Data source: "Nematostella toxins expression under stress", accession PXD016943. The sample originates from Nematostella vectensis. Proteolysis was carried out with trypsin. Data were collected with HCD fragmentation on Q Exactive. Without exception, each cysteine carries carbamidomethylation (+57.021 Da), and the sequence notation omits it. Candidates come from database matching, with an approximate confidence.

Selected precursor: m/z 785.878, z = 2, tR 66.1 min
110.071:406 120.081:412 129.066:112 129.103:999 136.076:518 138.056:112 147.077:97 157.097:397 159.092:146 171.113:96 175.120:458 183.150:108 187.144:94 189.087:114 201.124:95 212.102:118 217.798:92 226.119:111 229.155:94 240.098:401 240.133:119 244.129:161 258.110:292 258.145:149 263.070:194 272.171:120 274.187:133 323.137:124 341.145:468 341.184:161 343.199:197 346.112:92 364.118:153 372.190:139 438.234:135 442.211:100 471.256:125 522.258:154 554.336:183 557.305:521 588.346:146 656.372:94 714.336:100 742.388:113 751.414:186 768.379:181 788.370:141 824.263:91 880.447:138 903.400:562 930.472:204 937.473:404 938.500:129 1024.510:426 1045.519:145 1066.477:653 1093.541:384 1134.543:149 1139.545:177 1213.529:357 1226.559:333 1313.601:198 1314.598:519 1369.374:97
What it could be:
1. GVTSSDSGEYSLNVR, probability 99%
PTMs: none | Formula: C64H103N19O27 | Explained intensity: 33% | Bonds covered: 11 of 14 | Protein match: Uncharacterized protein (NEMVEDRAFT_v1g197457, A7RI46) | Protein positions: 131-145 | Protein's organism: Nematostella vectensis | Order not fixed by the main ion series: G1-V2, S11-N13
Peak labels: {"129.103": "a2+", "136.076": "imm. Y", "175.120": "y1+", "1024.510": "y9+", "937.473": "y8+", "157.097": "b2+", "1226.559": "y11+", "1313.601": "y12+", "751.414": "y6+", "1139.545": "y10+", "258.145": "b3+", "588.346": "y5+", "880.447": "y7+", "274.187": "y2+", "240.133": "b3-H2O+"}